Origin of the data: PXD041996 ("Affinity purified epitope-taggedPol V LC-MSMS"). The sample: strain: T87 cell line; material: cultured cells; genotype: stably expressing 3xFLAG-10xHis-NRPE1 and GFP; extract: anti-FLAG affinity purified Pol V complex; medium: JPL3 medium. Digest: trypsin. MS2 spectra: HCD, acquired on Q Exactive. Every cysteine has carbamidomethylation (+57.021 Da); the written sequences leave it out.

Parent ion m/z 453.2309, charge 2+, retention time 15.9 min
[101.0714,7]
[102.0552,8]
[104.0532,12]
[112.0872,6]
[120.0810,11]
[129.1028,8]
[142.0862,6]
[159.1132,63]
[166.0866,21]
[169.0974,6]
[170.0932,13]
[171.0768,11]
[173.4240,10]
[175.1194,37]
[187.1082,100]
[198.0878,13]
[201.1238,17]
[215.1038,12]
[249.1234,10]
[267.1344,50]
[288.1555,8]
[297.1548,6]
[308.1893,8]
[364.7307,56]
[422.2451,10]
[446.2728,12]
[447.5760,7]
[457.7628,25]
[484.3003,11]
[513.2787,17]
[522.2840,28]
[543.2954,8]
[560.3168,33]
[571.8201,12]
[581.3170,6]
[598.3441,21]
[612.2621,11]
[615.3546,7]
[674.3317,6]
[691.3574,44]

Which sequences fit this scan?
DVMNSIAR [secure, 99%]

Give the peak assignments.
187.1082 a(2), 691.3574 y(6), 175.1194 y(1), 560.3168 y(5), 446.2728 y(4), 215.1038 b(2), 104.0532 Imm-M, 543.2954 y(5)-NH3, 112.0872 Imm-R-NH3, 674.3317 y(6)-NH3

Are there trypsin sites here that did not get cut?
Missed cleavages: none.

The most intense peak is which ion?
Ion a(2) is the peak at m/z 187.1082: the first 2 residues (DV), charge 1+, minus CO.

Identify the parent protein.
V-type proton ATPase subunit B2 (VHA-B2, Q9SZN1), residues 151 to 158; the same sequence is also encoded elsewhere (other genes: 8).

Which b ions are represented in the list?
b2.